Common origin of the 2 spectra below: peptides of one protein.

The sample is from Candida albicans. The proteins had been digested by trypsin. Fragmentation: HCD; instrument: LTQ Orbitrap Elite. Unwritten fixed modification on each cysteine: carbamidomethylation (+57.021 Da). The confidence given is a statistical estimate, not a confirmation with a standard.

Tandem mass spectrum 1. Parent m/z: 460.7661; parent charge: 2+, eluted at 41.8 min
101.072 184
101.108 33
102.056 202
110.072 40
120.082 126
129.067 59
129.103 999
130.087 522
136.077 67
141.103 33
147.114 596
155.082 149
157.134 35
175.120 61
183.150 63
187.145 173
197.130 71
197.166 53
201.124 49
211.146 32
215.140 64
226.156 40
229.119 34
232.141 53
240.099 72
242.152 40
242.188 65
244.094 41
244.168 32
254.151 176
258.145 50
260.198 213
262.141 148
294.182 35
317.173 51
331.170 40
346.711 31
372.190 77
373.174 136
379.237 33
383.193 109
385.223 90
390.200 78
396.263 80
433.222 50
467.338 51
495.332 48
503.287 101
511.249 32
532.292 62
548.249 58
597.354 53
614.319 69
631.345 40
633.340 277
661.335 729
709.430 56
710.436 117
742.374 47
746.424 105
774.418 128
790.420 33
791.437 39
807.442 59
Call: LDRFEIK (prob. 0.99)
Assignments:
101.108,immonium K
102.056,immonium E
120.082,immonium F
129.103,y1-H2O
130.087,y1-NH3
147.114,y1
201.124,a2
229.119,b2
260.198,y2
331.170,b5++
346.711,y5++
385.223,b3
433.222,int RFE
532.292,b4
548.249,int DRFE
633.340,a5
661.335,b5
746.424,a6
774.418,b6
790.420,y6-NH3
807.442,y6
Likely also present: KIPGVEQQIQDK (3+, m/z 461.60): b2 242.188, y2 262.141, y3 390.200, b4 396.263, b5 495.332, y4 503.287, y5 631.345

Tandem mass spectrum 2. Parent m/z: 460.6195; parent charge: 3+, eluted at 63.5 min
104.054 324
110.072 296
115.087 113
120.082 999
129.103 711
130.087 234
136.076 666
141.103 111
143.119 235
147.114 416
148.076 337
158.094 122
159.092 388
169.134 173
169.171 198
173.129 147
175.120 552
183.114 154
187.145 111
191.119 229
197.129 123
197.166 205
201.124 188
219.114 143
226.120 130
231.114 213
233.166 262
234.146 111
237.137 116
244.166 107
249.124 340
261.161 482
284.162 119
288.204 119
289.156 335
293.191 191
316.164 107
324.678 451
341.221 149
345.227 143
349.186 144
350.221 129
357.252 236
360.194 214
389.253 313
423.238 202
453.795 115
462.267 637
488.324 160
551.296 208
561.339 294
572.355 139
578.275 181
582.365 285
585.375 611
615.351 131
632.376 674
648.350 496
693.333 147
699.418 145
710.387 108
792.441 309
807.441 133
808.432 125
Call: GLKPSVVNPVTLR (prob. 0.99)
Assignments:
141.103,b3-H2O++
143.119,a2
158.094,y1-NH3
175.120,y1
288.204,y2
293.191,y5++
341.221,b7++
389.253,y3
488.324,y4
582.365,b6
585.375,y5
699.418,y6

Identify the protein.
Nuo1p (NUO1, A0A1D8PU10).

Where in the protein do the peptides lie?
GLKPSVVNPVTLR (67-79), LDRFEIK (113-119).

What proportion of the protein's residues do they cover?
They cover 20 of 204 residues (10%).